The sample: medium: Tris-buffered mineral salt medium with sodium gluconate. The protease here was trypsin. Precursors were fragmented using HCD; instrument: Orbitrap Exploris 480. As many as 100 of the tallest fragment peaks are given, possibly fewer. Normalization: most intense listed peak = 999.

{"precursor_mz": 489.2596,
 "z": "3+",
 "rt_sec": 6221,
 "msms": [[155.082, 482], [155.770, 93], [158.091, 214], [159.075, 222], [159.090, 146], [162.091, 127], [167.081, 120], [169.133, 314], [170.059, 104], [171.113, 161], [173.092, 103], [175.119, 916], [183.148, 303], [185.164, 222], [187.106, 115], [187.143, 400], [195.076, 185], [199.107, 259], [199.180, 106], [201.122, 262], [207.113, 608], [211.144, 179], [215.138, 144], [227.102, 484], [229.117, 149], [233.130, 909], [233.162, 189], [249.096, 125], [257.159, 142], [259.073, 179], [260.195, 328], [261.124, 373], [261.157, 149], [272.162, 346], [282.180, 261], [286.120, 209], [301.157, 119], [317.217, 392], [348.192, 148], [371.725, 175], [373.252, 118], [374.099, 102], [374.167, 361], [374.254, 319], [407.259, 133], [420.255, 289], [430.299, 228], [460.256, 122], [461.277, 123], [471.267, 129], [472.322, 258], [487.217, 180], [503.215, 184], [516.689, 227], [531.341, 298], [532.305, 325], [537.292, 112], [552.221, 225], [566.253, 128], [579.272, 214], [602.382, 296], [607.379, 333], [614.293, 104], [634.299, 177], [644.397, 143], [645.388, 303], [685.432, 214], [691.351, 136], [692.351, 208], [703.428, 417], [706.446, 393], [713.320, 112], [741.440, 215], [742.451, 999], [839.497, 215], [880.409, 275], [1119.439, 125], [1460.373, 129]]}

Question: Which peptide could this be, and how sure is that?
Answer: M(ox)LPEFETATLGLK
Confidence: secure

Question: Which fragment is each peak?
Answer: y2+ 260.195, y3+ 317.217, y4+ 430.299, y5+ 531.341, y6+ 602.382, y7+ 703.428, b2+ 261.124, b4+ 487.217, a2+ 233.130

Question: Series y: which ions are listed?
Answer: y2, y3, y4, y5, y6 and y7.

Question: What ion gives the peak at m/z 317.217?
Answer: m/z 317.217 represents y3+, namely the last 3 residues (GLK), charge 1+.